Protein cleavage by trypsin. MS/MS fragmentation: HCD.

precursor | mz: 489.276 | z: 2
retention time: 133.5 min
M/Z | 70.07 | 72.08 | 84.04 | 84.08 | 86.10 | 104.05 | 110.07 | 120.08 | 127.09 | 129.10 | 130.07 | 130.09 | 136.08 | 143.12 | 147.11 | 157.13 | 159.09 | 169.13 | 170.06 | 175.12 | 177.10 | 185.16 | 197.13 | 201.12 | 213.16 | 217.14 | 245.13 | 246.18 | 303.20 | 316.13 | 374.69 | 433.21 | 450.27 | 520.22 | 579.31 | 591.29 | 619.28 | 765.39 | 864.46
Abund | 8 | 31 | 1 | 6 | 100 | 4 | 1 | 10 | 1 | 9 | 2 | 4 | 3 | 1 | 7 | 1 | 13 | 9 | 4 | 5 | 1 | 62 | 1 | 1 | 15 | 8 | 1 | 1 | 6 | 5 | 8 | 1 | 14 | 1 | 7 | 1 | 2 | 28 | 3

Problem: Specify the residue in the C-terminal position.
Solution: Lysine [K].

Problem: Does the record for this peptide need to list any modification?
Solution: No.

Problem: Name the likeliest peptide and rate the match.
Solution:
* LVWEFGVK, 0.99

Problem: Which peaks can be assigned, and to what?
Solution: y1 (147.11) | y2 (246.18) | y3 (303.20) | y4 (450.27) | y5 (579.31) | y6 (765.39) | y7 (864.46) | b2 (213.16) | y1-H2O (129.10) | y1-NH3 (130.09) | y6-NH3++ (374.69) | a2 (185.16) | WE internal (316.13) | EFGV internal (433.21) | WEFG internal (520.22) | V immonium (72.08) | E-H2O immonium (84.04) | K-NH3 immonium (84.08) | L/I immonium (86.10) | F immonium (120.08) | W immonium (159.09)

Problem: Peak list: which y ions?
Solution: y1, y2, y3, y4, y5, y6 and y7.

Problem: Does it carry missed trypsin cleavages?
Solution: None.